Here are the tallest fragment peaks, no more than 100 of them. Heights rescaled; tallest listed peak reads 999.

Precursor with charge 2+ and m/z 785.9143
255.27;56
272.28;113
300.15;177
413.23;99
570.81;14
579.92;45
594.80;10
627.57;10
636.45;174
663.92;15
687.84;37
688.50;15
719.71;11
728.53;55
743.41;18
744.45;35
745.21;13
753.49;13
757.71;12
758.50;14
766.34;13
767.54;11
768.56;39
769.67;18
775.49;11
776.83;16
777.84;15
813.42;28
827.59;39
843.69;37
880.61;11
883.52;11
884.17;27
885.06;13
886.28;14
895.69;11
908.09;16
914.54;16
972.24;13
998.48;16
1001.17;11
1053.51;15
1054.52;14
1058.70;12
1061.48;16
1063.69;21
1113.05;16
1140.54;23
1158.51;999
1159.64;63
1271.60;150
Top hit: WIIPFTYTTEATK, probability 90%
Mods: none
Chemical formula: C76H111N15O21
Calculated mass: 1569.8079 Da
Intensity explained: 71%
Bond coverage: 3 of 12
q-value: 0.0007
From protein: Aminopeptidase N (CGI_10006430, K1RF69)
Measured neutral mass: 1569.814 Da
Ion assignments: 272.28: a2 | 300.15: b2 | 413.23: b3 | 579.92: y10(2+) | 636.45: y11(2+) | 813.42: y7 | 1140.54: y10-18 | 1158.51: y10 | 1159.64: y10 iso1 | 1271.60: y11

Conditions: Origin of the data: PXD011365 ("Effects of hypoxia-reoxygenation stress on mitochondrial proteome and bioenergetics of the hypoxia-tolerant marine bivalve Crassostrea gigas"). The sample material stems from Magallana gigas. Recorded for this sample: material: gill mitochondria. The proteins underwent trypsin digestion. Precursor fragmentation: CID. Fragment m/z values are accurate only to about 0.5.